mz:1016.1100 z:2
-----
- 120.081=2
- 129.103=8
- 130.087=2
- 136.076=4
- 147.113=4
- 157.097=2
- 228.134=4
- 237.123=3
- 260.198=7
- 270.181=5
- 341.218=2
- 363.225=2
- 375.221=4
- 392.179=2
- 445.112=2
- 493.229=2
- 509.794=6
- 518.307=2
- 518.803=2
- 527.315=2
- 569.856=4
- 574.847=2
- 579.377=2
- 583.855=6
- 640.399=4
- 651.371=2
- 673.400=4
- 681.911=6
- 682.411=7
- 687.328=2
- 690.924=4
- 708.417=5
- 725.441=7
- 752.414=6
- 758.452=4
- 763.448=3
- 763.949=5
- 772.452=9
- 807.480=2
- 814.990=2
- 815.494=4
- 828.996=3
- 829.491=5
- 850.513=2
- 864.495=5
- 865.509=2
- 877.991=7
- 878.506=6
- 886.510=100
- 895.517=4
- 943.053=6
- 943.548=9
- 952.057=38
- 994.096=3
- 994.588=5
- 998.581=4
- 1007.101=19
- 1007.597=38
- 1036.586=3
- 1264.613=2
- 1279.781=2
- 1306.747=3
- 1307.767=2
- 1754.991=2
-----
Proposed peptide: RRAVIEVQTLITYIDLK [0.90]
Modifications: none; Formula: C92H159N25O26; Monoisotopic mass: 2030.1888 Da; Share of listed intensity explained: 73%; Bond coverage: 9 of 16; Protein match: BAG family molecular chaperone regulator 5 (BAG5, Q9UL15); Residues: 333-349; Measured neutral mass: 2030.205 Da; Residues whose order the peaks leave open: R1-E6, V7-T9
Assigned peaks: 147.11 (y1), 260.20 (y2), 375.22 (y3), 651.37 (y5), 752.41 (y6), 865.51 (y7), 1306.75 (y11), 725.44 (b6), 527.32 (b9^2), 583.86 (b10^2), 1279.78 (b11), 640.40 (b11^2), 690.92 (b12^2), 772.45 (b13^2), 829.00 (b14^2), 886.51 (b15^2), 943.05 (b16^2), 129.10 (y1-H2O), 130.09 (y1-NH3), 579.38 (b5-NH3), 708.42 (b6-NH3), 807.48 (b7-NH3), 1036.59 (b9-NH3), 518.31 (b9-H2O^2), 518.80 (b9-NH3^2), 574.85 (b10-H2O^2), 681.91 (b12-H2O^2), 682.41 (b12-NH3^2), 763.45 (b13-H2O^2), 763.95 (b13-NH3^2), 1754.99 (b15-NH3), 877.99 (b15-NH3^2), 1007.10 (precursor-H2O^2), 1007.60 (precursor-NH3^2), 228.13 (VQ internal), 392.18 (YID internal), 493.23 (TYID internal), 136.08 (imm. Y), 829.49 (b14^2+i), 943.55 (b16^2+i)

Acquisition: Species: Homo sapiens. The proteins were cleaved with trypsin. Note that fragmentation was by HCD.